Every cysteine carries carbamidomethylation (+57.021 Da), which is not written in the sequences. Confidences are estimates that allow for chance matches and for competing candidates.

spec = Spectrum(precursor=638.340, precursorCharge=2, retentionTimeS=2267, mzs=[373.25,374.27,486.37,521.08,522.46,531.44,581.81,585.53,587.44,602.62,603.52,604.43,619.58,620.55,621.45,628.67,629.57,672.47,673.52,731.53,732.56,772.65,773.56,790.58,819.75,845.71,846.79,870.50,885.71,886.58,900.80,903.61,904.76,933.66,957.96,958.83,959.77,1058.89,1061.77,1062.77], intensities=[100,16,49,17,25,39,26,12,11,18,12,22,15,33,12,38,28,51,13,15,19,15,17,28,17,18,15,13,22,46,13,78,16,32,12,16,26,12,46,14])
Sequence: ITQNFWLPEK, 0.99
PTMs: none; Chemical formula: C61H90N14O16; Source protein: ribonucleoside-diphosphate reductase (nrdF, A0AAE2EI34); Residues: 46-55; Precursor neutral mass: 1274.665 Da; Order not fixed by the main ion series: I1-T2, N4-F5, P8-K10
Peak assignments:
  373.25 y3
  486.37 y4
  672.47 y5
  933.66 y7
  1061.77 y8
  531.44 y8^2
  604.43 b5
  790.58 b6
  903.61 b7
  587.44 b5-NH3
  773.56 b6-NH3
  886.58 b7-NH3
  374.27 y3 isotope
  673.52 y5 isotope
  904.76 b7 isotope
  1062.77 y8 isotope

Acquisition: Species listed for the study: Mycoplasmoides genitalium G37 and Mycoplasma mycoides subsp. capri str. GM12. Cleavage enzyme: trypsin. Data were collected on LTQ Orbitrap Velos Pro. Fragments were measured at unit resolution, so match them within 0.5 m/z.